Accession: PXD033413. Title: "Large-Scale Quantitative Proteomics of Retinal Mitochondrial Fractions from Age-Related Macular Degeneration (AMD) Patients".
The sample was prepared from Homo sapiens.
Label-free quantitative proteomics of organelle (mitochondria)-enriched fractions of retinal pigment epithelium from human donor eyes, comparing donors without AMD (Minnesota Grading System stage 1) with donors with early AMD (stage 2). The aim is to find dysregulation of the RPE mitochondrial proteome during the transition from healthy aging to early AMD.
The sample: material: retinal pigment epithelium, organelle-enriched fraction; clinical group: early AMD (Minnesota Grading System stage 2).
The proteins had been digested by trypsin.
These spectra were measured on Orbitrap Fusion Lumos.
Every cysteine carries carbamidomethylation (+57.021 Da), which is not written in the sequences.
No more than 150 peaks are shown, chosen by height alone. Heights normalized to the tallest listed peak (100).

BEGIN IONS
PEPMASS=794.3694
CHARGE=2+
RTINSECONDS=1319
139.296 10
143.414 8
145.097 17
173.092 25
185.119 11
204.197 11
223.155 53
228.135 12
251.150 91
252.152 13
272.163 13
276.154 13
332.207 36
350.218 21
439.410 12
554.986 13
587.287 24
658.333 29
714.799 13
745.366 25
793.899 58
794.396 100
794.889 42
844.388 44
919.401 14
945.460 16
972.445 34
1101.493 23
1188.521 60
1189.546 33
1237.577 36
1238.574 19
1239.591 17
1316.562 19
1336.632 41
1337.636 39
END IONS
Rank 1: TAVQSEQGEAGGGGSPR
Confidence: high
Modified residues: none | Formula: C62H102N22O27 | Bond coverage: 8 of 16 | Taxon: Homo sapiens | Termini: one end was not made by the enzyme | Order not fixed by the main ion series: T1-A2, G8-A10, G11-S15, P16-R17
Peak labels:
a2: 145.097
b2: 173.092
b3: 272.163
y7: 587.287
y10: 844.388
y11: 972.445
y12: 1101.493
y13: 1188.521
b15: 1316.562